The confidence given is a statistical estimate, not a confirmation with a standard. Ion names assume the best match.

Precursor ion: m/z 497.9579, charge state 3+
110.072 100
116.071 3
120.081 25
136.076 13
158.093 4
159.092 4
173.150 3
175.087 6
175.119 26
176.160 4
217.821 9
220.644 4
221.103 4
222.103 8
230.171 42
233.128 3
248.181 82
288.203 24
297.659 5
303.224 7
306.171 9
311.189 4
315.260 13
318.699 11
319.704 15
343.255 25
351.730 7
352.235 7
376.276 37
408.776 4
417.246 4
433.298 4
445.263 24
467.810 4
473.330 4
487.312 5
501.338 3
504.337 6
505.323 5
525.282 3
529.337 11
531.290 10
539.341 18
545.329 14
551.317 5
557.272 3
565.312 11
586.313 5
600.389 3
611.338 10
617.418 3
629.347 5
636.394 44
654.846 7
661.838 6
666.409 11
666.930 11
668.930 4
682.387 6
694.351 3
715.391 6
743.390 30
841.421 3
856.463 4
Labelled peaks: [(136.076, "imm Y"), (230.171, "cleaved tag"), (303.224, "a1"), (318.699, "y3++"), (376.276, "y1"), (445.263, "b2"), (539.341, "y2"), (611.338, "b4-H2O"), (629.347, "b4"), (636.394, "y3"), (715.391, "a5"), (743.390, "b5")]
Suggested sequence: [TMT6plex]-TNPSNLPYK[TMT6plex], 99%
Molecular formula: C62[13C]8H112N14[15N]2O19; Matched intensity: 31%; Bonds covered: 6 of 8; From protein: RCG21708, isoform CRA_a (Mettl27, A6J0G7); Organism: Rattus norvegicus; Neutral mass: 1490.852 Da; Order not shown by the fragments: T1-N2, P3-S4

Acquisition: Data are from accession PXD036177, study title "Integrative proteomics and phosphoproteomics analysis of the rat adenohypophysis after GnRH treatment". The sample was prepared from Rattus norvegicus. Experimental condition: material: adenohypophysis; multiplexed conditions: negative control and GnRH (gonadorelin) treated. For digestion, trypsin was used. Which instrument and fragmentation? Q Exactive HF and HCD.